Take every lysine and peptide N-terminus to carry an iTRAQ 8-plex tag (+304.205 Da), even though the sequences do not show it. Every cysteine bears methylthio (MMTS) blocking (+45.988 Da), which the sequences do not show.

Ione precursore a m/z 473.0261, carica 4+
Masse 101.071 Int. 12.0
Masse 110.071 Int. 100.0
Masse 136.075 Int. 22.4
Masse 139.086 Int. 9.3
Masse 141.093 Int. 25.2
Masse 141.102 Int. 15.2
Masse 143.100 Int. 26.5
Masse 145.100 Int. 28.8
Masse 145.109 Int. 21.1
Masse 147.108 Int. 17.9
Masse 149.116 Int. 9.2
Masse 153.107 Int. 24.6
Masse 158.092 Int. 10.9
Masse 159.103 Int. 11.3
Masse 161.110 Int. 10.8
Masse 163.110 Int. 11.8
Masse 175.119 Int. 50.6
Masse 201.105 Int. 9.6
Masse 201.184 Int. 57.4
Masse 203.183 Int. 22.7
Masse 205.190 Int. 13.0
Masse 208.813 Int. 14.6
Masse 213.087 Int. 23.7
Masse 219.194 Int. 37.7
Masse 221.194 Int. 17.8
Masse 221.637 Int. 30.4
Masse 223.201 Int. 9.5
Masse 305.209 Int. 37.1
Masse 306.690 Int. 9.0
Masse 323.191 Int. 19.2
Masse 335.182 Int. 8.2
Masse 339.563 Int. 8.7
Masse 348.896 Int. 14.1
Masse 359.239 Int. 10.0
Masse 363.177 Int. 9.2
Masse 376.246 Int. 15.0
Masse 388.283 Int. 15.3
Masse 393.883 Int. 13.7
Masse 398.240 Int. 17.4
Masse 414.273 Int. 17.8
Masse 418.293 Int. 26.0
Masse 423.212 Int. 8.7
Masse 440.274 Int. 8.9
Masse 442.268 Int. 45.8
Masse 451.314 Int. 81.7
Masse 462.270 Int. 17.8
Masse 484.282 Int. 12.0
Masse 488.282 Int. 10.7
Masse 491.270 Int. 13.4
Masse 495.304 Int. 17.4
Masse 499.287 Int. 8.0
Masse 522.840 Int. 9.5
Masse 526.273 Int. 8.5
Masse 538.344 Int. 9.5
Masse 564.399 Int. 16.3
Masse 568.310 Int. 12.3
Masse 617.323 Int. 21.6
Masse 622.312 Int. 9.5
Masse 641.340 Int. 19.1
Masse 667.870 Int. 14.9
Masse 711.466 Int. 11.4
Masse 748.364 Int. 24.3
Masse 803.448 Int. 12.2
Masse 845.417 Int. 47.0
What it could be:
1. HIGKPMEEIAR | very strong
Mass error: -3.2 ppm
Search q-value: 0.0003
Order taken from the database: I9-A10
Explained peaks: y1 175.119, y3 359.239, y4 488.282, y5 617.323, y6 748.364, y7 845.417, y7^2+ 423.212, y9^2+ 667.870, b1 442.268, b1^2+ 221.637, b3^2+ 306.690, b4^2+ 522.840, b4^3+ 348.896, y1-NH3 158.092, a1 414.273, imm H 110.071, cleaved tag 305.209

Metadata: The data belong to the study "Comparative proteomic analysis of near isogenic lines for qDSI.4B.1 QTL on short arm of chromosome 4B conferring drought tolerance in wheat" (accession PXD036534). This sample is of Triticum aestivum origin. Protease: trypsin. Mass spectrometer used: Q Exactive HF.